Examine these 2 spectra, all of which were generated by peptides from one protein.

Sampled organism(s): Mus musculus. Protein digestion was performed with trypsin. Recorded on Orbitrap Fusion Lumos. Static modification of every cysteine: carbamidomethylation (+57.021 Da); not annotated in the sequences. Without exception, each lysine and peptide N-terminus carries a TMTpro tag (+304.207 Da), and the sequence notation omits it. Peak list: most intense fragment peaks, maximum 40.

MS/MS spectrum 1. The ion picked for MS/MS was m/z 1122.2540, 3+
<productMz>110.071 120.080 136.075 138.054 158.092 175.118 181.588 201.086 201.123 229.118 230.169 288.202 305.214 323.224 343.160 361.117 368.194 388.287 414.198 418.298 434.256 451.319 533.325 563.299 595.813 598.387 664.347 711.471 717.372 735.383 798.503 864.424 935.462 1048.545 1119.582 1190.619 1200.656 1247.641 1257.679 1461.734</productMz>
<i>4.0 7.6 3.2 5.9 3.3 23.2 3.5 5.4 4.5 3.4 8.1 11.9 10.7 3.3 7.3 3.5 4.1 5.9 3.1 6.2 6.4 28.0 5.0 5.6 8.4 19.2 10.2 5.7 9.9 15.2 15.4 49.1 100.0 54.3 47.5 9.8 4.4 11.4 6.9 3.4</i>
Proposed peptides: {"EETAEALAAGVDIAEFSVGGMDVSLFK": "99%"}
Assignments: imm. F = 120.080 | internal AE = 201.086 | internal SL = 201.123 | internal DI = 229.118 | intact tag = 305.214 | internal AGVD = 343.160 | internal GGMD = 361.117 | b1 = 434.256 | y1 = 451.319 | b2 = 563.299 | y2 = 598.387 | b3 = 664.347 | y3 = 711.471 | b4-H2O = 717.372 | b4 = 735.383 | y4 = 798.503 | b5 = 864.424 | b6 = 935.462 | b7 = 1048.545 | b8 = 1119.582 | b9 = 1190.619 | y8 = 1200.656 | b10 = 1247.641 | y9 = 1257.679 | b12 = 1461.734

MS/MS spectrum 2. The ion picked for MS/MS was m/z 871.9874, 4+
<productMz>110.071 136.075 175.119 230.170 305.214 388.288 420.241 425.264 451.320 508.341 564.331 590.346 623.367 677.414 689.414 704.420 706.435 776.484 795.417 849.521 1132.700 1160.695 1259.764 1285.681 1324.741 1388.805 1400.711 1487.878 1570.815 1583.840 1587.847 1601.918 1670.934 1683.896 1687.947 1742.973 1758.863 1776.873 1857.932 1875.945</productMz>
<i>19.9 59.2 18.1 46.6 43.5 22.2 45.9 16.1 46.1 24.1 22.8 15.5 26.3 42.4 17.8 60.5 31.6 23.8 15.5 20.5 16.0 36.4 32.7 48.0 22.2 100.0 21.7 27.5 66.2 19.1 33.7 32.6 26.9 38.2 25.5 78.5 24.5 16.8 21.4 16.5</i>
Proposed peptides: {"KYPYVEVNSILGIDSAYDQNRK": "99%"}
Assignments: imm. Y = 136.075 | intact tag = 305.214 | y4 2+ = 425.264 | y1 = 451.320 | y4 = 849.521 | a4 = 1132.700 | b4 = 1160.695 | b5 = 1259.764 | y8 = 1285.681 | b6 = 1388.805 | y9 = 1400.711 | b7 = 1487.878 | y11 = 1570.815 | b8 = 1601.918 | b9-H2O = 1670.934 | y12 = 1683.896 | precursor 2+ = 1742.973

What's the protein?
UDP-glucose:glycoprotein glucosyltransferase 1 (Uggt1, Q6P5E4).